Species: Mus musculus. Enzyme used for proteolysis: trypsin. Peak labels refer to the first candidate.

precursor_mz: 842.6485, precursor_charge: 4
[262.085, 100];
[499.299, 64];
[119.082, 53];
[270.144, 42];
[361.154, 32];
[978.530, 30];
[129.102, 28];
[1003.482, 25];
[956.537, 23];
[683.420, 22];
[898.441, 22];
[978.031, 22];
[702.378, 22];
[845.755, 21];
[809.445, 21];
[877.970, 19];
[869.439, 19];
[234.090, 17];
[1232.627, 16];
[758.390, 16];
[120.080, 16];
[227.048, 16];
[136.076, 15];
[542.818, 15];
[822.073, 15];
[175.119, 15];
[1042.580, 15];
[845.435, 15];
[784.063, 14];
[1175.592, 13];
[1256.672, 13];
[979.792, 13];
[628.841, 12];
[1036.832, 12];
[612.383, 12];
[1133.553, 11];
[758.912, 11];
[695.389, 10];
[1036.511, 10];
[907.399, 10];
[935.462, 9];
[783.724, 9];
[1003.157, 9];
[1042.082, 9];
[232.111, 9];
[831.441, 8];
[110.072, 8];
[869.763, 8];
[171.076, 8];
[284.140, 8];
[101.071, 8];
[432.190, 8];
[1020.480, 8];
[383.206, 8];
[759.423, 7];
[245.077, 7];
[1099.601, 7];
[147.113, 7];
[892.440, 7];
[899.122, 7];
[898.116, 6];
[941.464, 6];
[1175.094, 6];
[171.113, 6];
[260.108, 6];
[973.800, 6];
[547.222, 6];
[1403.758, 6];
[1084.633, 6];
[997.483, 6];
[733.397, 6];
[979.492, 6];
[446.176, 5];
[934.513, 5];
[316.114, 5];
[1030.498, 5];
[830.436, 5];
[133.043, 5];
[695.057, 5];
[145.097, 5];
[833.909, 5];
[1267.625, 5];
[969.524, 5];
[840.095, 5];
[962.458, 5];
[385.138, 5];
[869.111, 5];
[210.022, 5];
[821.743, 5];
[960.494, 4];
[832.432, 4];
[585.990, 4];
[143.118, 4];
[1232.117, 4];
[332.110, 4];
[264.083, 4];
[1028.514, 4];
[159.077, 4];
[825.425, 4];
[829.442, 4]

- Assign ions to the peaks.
  b2 = 262.085; y4 = 499.299; b3 = 361.154; y17++ isotope = 978.530; y8 = 956.537; y6 = 683.420; y17++ = 978.031; y12++ = 702.378; y14++ = 809.445; y15++ = 877.970; a2 = 234.090; F immonium = 120.080; y9++ = 542.818; y1 = 175.119; y18++ isotope = 1042.580; y22+++ = 845.435; y20+++ isotope = 784.063; y20++ isotope = 1175.592; y11 = 1256.672; y11++ = 628.841; y5 = 612.383; y13++ = 758.912; y18+++ isotope = 695.389; y20+++ = 783.724; y27+++ = 1003.157; y18++ = 1042.082; int C[+57.0215]V-CO = 232.111; H immonium = 110.072; b4 = 432.190; int DE = 245.077; y19++ = 1099.601; y24+++ = 898.116; y20++ = 1175.094; int VA = 171.113; int C[+57.0215]V = 260.108; b5 = 547.222; y12 = 1403.758; y9 = 1084.633; y19+++ = 733.397; y16++ = 934.513; int ADE = 316.114; C(cam) immonium = 133.043; y18+++ = 695.057; y22++ = 1267.625; y17-NH3++ = 969.524; y23+++ = 869.111; y21+++ = 821.743; int VA-CO = 143.118; y21++ = 1232.117; int DES = 332.110; int SA = 159.077

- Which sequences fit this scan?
  TC[+57.0215]VADESAANC[+47.9847]DKSLHTLFGDKLC[+57.0215]AIPNLR
Match confidence: good, 90%
Next best: n/a

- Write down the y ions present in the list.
  y1, y4, y5, y6, y8, y9, y11, y12, y13, y14, y15, y16, y17, y18, y19, y20, y21, y22, y23, y24 and y27.

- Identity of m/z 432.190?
  m/z 432.190 represents b4, namely the first 4 residues (TCVA), charge 1+.